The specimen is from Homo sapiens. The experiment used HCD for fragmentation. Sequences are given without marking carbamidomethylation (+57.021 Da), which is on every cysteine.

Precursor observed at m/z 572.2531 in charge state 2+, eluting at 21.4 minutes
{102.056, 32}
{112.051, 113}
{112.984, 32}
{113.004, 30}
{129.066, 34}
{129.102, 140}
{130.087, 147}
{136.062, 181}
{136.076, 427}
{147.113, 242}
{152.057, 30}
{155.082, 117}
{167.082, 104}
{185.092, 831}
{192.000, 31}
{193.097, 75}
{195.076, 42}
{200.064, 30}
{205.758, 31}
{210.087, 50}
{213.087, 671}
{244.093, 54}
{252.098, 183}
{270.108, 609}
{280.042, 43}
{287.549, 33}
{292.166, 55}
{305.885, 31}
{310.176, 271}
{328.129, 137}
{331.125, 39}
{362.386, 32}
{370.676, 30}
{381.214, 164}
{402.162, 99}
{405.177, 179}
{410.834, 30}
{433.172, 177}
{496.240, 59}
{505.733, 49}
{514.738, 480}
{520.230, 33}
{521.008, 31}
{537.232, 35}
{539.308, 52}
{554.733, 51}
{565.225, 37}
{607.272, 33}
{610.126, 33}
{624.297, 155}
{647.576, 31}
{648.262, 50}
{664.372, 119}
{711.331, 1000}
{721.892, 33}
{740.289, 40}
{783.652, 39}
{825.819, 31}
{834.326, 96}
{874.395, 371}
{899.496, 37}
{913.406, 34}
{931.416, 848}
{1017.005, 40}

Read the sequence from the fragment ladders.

The precursor ion (m/z 572.2531, charge 2+) has a neutral mass of 1142.492 Da.

Series: y; read from: C-terminus; start: water plus a proton (19.018):
y1 147.113: +128.095 = K
y2 310.176: +163.063 = Y
y3 381.214: +71.038 = A
y4 496.240: +115.026 = D
y5 624.297: +128.057 = Q
y6 711.331: +87.034 = S
y7 874.395: +163.064 = Y
y8 931.416: +57.021 = G
From the last y ion to the intact peptide (MH+): 212.08 = a mass that would fit D + P

Starting from a proton (1.007), the b series reads from the N-terminus:
b2 213.087: +212.080 = a mass that would fit D + P
b3 270.108: +57.021 = G
b4 433.172: +163.064 = Y
b6 648.262: +215.090 = a mass that would fit N + T, or Q + S
b? 834.326: +186.064 = a mass that would fit W, or A + D, or E + G
Going from the last b ion to the whole peptide (MH+ minus water): 291.16 = a mass that would fit K + Y

Reading, N- to C-terminus: [212.080 Da]GYSQDAYK (unresolved stretches are given as masses).

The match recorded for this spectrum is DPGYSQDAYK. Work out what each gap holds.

- DP: calculated 212.080, observed 212.080
Total: 1142.488 Da calculated, 1142.492 Da from the precursor.

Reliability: 99%
Fragment annotation:
m/z 711.331: y6
m/z 931.416: y8
m/z 185.092: a2
m/z 213.087: b2
m/z 270.108: b3
m/z 514.738: y9(2+)
m/z 136.076: immonium Y
m/z 874.395: y7
m/z 310.176: y2
m/z 147.113: y1
m/z 252.098: b3-18
m/z 405.177: a4
m/z 433.172: b4
m/z 381.214: y3
m/z 624.297: y5
m/z 130.087: y1-17
m/z 129.102: y1-18
m/z 155.082: internal PG
m/z 402.162: internal SQDA
m/z 834.326: b8
m/z 496.240: y4
m/z 292.166: y2-18
m/z 244.093: internal QD
m/z 648.262: b6
m/z 505.733: y9-18(2+)
m/z 195.076: b2-18
m/z 331.125: internal SQD
m/z 913.406: y8-18
m/z 607.272: y5-17